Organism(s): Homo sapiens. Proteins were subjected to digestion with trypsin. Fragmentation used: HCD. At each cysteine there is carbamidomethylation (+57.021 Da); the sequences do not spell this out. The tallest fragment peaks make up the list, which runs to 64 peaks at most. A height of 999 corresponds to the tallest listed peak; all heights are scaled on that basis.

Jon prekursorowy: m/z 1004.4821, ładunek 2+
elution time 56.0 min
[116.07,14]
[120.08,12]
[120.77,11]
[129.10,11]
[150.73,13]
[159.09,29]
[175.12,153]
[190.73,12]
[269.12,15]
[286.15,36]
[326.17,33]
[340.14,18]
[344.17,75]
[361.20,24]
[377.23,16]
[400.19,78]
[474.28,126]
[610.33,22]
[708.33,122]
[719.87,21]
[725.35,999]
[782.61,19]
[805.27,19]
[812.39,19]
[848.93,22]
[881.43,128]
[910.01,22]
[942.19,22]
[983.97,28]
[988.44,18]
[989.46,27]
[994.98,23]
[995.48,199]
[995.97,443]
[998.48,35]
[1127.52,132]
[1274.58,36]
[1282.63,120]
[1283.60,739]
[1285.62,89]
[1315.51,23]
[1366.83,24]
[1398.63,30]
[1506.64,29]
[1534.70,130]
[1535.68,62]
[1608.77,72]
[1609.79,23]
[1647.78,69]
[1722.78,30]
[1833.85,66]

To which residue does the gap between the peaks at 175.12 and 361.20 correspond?
The interval measures 186.08 and matches tryptophan (W), residue mass 186.08.

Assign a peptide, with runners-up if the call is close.
RENPLDSSVEFMQ[Deamidated]IWR
Estimated probability: 0.99
Runners-up: none

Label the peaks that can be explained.
mz,ion
725.35,b6
1283.60,y10
995.97,prec-17(2+)
995.48,prec-18(2+)
175.12,y1
1127.52,b10
881.43,y6
474.28,y3
708.33,b6-17
400.19,b3
344.17,y2-17
1608.77,y13
1833.85,b15
1274.58,b11
286.15,b2
998.48,b9
326.17,internal-PLD
1398.63,y11
159.09,imm(W)
361.20,y2
610.33,b5
812.39,b7
269.12,b2-17
120.08,imm(F)

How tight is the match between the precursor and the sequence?
The deviation from the calculated m/z of 1004.4833 is -1.2 ppm.

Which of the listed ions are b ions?
b2, b3, b5, b6, b7, b9, b10, b11 and b15.